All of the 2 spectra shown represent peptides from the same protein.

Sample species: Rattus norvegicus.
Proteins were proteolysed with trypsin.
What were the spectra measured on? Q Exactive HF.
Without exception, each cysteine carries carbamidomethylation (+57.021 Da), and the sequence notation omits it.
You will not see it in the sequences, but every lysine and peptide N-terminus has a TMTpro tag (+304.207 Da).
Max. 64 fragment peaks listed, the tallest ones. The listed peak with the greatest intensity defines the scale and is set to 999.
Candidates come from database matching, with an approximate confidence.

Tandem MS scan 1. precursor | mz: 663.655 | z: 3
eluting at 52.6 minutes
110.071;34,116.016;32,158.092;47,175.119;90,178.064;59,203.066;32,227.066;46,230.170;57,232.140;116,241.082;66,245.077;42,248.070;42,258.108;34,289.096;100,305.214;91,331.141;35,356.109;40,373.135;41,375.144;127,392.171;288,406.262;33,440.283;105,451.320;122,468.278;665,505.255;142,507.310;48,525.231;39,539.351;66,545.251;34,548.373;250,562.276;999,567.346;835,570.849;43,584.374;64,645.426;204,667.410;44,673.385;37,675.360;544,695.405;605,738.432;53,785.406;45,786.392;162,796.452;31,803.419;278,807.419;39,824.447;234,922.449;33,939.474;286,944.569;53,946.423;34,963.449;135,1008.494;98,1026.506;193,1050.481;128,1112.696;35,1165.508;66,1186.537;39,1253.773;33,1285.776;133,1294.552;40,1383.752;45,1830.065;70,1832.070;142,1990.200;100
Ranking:
#1 YVQEDSCQLGICGR (99%)
Fragment assignments:
y1-NH3 158.092
y1 175.119
internal DS 203.066
internal ED-H2O 227.066
y2 232.140
internal ED 245.077
internal SC 248.070
internal QE 258.108
internal CQ 289.096
whole tag 305.214
internal GIC 331.141
internal QED 373.135
y3-NH3 375.144
y3 392.171
a1 440.283
b1 468.278
y4 505.255
a2 539.351
y5-NH3 545.251
y5 562.276
b2 567.346
a3 667.410
y6 675.360
b3 695.405
y7-NH3 786.392
a4 796.452
y7 803.419
b4-NH3 807.419
b4 824.447
b5-NH3 922.449
b5 939.474
y8-NH3 946.423
y8 963.449
b6-H2O 1008.494
b6 1026.506
y9 1050.481
y10 1165.508
b7 1186.537
y11 1294.552

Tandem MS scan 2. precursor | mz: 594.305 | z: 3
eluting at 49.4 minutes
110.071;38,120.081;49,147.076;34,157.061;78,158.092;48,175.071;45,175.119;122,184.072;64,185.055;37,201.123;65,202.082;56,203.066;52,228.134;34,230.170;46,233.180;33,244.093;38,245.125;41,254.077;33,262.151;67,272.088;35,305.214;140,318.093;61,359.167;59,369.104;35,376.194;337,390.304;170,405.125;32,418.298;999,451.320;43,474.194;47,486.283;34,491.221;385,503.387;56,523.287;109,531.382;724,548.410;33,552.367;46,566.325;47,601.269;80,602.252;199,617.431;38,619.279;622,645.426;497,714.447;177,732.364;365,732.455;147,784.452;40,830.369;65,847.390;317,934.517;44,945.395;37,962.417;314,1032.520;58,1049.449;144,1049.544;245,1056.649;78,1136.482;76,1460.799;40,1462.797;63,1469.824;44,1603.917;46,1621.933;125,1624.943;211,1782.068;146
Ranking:
#1 LINSSDDLQDNSR (99%)
Fragment assignments:
internal SS-CO 147.076
internal SS-H2O 157.061
y1-NH3 158.092
internal SS 175.071
y1 175.119
internal NS-H2O 184.072
internal SD-H2O 185.055
internal NS 202.082
internal SD 203.066
internal IN 228.134
internal QD 244.093
y2-NH3 245.125
y2 262.151
whole tag 305.214
internal SDD 318.093
y3-NH3 359.167
y3 376.194
a1 390.304
internal SSDD 405.125
b1 418.298
y4-NH3 474.194
y4 491.221
a2 503.387
b2 531.382
y5-H2O 601.269
y5-NH3 602.252
a3 617.431
y5 619.279
b3 645.426
b4-H2O 714.447
y6 732.364
b4 732.455
y7-NH3 830.369
y7 847.390
b6 934.517
y8-NH3 945.395
y8 962.417
b7-NH3 1032.520
y9 1049.449
b7 1049.544
y10 1136.482

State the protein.
Myotubularin-related protein 12 (Mtmr12, Q5FVM6).

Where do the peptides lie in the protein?
YVQEDSCQLGICGR (62-75), LINSSDDLQDNSR (599-611).

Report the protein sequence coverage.
4% (27 of 748 residues).